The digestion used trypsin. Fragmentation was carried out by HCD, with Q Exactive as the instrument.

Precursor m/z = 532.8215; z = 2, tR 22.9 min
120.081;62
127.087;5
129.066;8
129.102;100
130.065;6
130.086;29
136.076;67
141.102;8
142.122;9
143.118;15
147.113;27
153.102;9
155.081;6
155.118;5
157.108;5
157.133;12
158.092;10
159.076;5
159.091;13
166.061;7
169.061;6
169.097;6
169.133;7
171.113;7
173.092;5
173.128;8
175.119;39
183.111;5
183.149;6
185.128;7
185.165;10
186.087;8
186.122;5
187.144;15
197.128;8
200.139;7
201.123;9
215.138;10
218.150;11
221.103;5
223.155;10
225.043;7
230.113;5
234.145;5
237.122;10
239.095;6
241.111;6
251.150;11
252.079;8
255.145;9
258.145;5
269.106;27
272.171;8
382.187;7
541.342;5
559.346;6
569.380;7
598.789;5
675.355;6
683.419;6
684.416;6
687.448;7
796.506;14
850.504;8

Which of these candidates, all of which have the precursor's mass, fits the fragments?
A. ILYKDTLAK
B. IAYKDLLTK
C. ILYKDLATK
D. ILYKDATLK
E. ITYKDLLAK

E, sequence ITYKDLLAK. Ion types: b and y; matched: 2 for A, 2 for B, 1 for C, 1 for D and 6 for E.

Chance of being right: 99%
Identified fragments:
y1 147.11
y2 218.15
y5 559.35
y6 687.45
y7 850.50
b2 215.14
y1-H2O 129.10
y1-NH3 130.09
y2-H2O 200.14
y2-NH3 201.12
y5-H2O 541.34
b2-H2O 197.13
a2 187.14
imm. Y 136.08